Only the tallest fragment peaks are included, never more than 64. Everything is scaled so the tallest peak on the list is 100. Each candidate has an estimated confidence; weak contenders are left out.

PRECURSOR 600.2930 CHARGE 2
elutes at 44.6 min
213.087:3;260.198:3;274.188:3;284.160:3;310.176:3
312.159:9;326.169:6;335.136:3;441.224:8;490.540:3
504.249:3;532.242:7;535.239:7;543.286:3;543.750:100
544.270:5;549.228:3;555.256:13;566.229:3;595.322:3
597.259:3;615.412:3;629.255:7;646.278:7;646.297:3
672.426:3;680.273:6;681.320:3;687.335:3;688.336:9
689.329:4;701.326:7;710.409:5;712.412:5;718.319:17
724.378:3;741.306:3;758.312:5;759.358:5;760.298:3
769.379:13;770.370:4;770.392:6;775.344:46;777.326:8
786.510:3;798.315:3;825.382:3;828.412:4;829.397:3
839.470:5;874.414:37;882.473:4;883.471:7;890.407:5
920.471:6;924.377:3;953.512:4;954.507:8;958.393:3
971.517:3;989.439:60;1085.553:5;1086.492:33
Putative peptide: IPDVGYNMYK
P(correct): 99%
Alternative assignments: n/a
Mods: none
Chemical formula: C55H82N12O16S
Calculated monoisotopic mass: 1198.5692 Da
Precursor mass error: +1.8 ppm
Observed mass: 1198.571 Da
Order taken from the database: Y9-K10
Annotation: {"PD internal": 213.087, "y2": 310.176, "b3": 326.169, "GYN internal": 335.136, "PDVGY internal": 532.242, "y9-17^2": 535.239, "y9^2": 543.750, "y4": 555.256, "PDVGYN internal": 646.278, "y5": 718.319, "y6-17": 758.312, "b7": 759.358, "y6": 775.344, "y7": 874.414, "b8": 890.407, "y8": 989.439, "y9": 1086.492}

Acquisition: Sample origin: Adineta vaga. Sample conditions: material: whole animal soluble protein extract. Proteins were digested with trypsin. The peptides were measured on timsTOF Pro.